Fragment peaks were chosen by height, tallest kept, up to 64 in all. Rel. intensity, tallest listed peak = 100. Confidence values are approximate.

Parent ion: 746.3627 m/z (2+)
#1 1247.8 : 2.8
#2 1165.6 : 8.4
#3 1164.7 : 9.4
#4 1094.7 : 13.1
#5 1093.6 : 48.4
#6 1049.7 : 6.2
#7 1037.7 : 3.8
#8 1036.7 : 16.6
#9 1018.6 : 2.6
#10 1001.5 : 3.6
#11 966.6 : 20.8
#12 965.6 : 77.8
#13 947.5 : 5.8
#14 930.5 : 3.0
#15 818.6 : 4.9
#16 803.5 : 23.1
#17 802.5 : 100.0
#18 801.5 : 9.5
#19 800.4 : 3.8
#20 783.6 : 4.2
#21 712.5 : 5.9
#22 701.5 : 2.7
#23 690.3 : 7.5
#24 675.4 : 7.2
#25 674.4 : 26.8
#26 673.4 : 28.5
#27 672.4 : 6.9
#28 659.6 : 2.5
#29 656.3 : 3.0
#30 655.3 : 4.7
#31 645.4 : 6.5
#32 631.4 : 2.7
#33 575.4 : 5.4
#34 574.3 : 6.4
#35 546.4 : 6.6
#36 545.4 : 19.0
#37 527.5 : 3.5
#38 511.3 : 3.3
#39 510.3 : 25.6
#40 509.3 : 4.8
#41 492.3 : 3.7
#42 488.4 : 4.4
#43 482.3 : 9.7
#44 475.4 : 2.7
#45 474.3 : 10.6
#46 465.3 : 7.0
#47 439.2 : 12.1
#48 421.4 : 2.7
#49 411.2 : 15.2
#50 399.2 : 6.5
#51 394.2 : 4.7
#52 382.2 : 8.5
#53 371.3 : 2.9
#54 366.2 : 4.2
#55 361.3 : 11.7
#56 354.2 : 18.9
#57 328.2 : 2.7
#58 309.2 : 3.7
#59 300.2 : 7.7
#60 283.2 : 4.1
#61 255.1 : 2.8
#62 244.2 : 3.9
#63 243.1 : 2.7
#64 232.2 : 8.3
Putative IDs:
  VGGNAGAYGAEALE(cam)R: likely, 70%
  other: unlikely, 30%
Precursor neutral mass: 1490.711 Da
Peak identities:
- 300.2: a4
- 328.2: b4
- 361.3: y2
- 371.3: a5
- 382.2: b5-NH3
- 399.2: b5
- 439.2: b6-NH3
- 474.3: y3
- 475.4: y3 M+1
- 509.3: b7-H2O
- 510.3: b7-NH3
- 511.3: b7-NH3 M+1
- 545.4: y4
- 546.4: y4 M+1
- 672.4: b8-H2O
- 673.4: b8-NH3
- 674.4: y5
- 675.4: y5 M+1
- 690.3: b8
- 800.4: b10-H2O
- 802.5: y7
- 803.5: y7 M+1
- 930.5: b11-NH3
- 965.6: y8
- 966.6: y8 M+1
- 1001.5: b12-NH3
- 1036.7: y9
- 1037.7: y9 M+1
- 1093.6: y10
- 1094.7: y10 M+1
- 1164.7: y11
- 1165.6: y11 M+1

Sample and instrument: Taxonomy: Ovis aries. The sample: strain: Ile-de-France; material: granulosa cells from preovulatory follicles; fraction: gel band 4. The proteins had been digested by trypsin. Data acquired on LTQ Orbitrap Velos. Low-resolution MS/MS; allow 0.5 m/z on fragment masses.